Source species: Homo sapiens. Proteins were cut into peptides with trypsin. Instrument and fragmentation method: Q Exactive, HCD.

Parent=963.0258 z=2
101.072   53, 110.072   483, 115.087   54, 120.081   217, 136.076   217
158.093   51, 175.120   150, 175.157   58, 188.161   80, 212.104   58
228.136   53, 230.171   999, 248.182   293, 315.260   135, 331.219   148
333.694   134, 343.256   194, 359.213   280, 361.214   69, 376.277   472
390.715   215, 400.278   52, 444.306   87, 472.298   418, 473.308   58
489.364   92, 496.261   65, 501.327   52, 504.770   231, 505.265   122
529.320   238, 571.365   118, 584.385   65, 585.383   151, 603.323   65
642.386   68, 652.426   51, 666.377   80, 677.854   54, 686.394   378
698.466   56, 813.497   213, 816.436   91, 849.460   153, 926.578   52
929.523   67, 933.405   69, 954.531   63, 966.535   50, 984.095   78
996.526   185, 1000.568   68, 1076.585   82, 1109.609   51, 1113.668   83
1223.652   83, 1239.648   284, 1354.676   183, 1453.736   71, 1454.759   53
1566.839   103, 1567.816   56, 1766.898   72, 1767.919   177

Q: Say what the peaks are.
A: 175.120 y1 +R; 603.323 y6; 816.436 y8 +NV; 929.523 y9 +L; 1076.585 y10 +F; 1239.648 y11 +Y; 1354.676 y12 +D; 1453.736 y13 +V; 1566.839 y14 +L; 359.213 b1 +(+229.16)-E; 472.298 b2 +L; 571.365 b3 +V; 686.394 b4 +D; 849.460 b5 +Y; 996.526 b6 +F; 1109.609 b7 +L; 1223.652 b8 +N; 158.093 y1-NH3; 331.219 a1; 444.306 a2; 101.072 immonium Q; 120.081 immonium F; 136.076 immonium Y; 230.171 whole tag

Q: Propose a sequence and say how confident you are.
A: (+229.16)-ELVDYFLNVATAQGR - secure, 99%

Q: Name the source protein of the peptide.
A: Lysosomal alpha-mannosidase (MAN2B1, O00754), residues 291 to 305.

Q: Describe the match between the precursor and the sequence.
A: We calculate m/z 963.0201, so the error is +5.9 ppm.